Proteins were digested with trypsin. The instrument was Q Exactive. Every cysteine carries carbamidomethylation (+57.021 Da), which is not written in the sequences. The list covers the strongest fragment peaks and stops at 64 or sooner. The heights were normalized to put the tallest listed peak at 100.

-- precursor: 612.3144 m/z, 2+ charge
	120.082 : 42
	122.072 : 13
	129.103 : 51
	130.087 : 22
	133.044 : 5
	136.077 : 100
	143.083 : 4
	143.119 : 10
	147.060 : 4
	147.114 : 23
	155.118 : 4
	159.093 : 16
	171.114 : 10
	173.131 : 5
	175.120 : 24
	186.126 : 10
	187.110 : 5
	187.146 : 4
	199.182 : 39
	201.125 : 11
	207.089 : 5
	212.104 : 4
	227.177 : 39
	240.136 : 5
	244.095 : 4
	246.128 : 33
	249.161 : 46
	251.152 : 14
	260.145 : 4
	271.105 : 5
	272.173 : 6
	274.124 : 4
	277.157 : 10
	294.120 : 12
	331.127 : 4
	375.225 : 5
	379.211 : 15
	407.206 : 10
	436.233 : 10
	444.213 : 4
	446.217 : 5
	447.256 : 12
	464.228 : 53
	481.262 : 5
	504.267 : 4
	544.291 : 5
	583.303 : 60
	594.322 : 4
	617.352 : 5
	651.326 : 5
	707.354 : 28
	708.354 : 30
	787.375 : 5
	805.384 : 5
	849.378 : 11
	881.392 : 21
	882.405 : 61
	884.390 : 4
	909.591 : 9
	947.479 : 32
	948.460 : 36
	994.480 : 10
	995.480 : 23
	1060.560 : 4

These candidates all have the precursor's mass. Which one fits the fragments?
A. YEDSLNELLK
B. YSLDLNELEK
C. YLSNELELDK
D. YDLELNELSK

The answer is C. Matched b and y ions stand at 2 for A, 3 for B, 7 for C and 2 for D.

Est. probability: 99%
Identified fragments: 129.103 -> y1-H2O, 130.087 -> y1-NH3, 136.077 -> Y immonium, 147.114 -> y1, 249.161 -> a2, 277.157 -> b2, 331.127 -> internal SNE, 375.225 -> y3, 444.213 -> internal LSNE, 504.267 -> y4, 617.352 -> y5, 947.479 -> y8, 1060.560 -> y9